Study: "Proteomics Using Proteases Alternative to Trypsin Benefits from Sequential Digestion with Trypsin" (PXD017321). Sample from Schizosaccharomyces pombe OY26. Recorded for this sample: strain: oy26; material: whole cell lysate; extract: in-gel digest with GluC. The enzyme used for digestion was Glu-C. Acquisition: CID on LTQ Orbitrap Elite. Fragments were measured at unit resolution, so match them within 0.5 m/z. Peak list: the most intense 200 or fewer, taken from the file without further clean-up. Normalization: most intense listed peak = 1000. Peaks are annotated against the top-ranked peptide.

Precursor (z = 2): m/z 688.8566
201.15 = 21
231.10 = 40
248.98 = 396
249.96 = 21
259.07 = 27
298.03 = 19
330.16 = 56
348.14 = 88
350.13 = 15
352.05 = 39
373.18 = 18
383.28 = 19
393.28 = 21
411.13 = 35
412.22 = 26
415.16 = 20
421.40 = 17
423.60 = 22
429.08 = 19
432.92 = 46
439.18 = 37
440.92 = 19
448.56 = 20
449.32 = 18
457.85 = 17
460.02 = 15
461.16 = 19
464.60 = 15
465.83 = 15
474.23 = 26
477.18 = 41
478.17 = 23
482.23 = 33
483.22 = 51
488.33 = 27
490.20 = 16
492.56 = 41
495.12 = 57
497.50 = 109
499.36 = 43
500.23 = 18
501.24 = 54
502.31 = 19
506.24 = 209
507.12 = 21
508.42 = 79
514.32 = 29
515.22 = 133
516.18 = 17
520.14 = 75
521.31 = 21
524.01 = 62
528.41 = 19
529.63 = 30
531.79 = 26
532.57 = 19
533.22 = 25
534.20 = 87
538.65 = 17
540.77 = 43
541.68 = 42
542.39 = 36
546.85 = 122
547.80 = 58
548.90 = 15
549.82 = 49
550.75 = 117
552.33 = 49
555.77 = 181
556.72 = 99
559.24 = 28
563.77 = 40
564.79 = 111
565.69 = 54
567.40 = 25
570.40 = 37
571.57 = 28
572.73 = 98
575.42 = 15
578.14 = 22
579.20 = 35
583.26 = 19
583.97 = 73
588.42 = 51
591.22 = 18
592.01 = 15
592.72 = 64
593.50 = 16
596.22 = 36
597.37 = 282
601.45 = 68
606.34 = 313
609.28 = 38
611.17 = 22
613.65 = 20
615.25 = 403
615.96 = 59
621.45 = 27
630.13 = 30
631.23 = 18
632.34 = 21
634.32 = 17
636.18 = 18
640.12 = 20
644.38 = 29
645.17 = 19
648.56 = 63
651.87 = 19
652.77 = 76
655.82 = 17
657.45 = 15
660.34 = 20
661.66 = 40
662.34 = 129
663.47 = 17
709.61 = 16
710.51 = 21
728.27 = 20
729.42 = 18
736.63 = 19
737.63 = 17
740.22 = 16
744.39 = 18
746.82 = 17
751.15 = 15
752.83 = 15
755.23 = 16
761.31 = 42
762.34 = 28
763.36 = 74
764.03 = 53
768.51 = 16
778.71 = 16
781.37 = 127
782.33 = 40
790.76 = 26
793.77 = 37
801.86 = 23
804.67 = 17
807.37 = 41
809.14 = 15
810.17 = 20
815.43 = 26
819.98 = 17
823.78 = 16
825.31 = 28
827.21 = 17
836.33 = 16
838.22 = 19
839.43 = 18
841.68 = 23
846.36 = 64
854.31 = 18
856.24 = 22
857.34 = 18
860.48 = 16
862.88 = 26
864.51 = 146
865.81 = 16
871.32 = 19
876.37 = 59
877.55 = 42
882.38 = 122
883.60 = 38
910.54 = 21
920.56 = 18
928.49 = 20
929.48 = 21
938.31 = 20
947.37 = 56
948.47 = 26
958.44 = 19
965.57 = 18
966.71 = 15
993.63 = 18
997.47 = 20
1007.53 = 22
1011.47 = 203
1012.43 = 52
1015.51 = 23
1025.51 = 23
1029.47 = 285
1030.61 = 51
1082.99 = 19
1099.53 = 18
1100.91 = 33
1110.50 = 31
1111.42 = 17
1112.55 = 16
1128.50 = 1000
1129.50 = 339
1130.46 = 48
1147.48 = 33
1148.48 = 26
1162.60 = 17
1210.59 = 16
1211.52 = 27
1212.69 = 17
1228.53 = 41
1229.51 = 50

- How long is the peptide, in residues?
  13 residues long.

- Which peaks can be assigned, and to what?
  m/z 248.98: y(2)
m/z 348.14: y(3)
m/z 495.12: y(4)
m/z 596.22: y(5)
m/z 825.31: y(8)
m/z 1025.51: y(10)
m/z 352.05: b(3)
m/z 439.18: b(4)
m/z 552.33: b(5)
m/z 609.28: b(6)
m/z 781.37: b(8)
m/z 882.38: b(9)
m/z 1029.47: b(10)
m/z 515.22: b(10) 2+
m/z 1128.50: b(11)
m/z 564.79: b(11) 2+
m/z 1229.51: b(12)
m/z 615.25: b(12) 2+
m/z 477.18: y(4)-H2O
m/z 807.37: y(8)-H2O
m/z 572.73: y(11)-H2O 2+
m/z 534.20: b(5)-H2O
m/z 662.34: b(7)-H2O
m/z 763.36: b(8)-H2O
m/z 864.51: b(9)-H2O
m/z 1011.47: b(10)-H2O
m/z 506.24: b(10)-H2O 2+
m/z 1110.50: b(11)-H2O
m/z 555.77: b(11)-H2O 2+
m/z 606.34: b(12)-H2O 2+
m/z 411.13: a(4)
m/z 663.47: b(7)-H2O 13C
m/z 782.33: b(8) 13C
m/z 1012.43: b(10)-H2O 13C
m/z 1030.61: b(10) 13C
m/z 1111.42: b(11)-H2O 13C
m/z 1129.50: b(11) 13C

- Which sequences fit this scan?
  TIHSLGATTFVTE
ID confidence: almost certain, 99%
Lower-ranked matches: none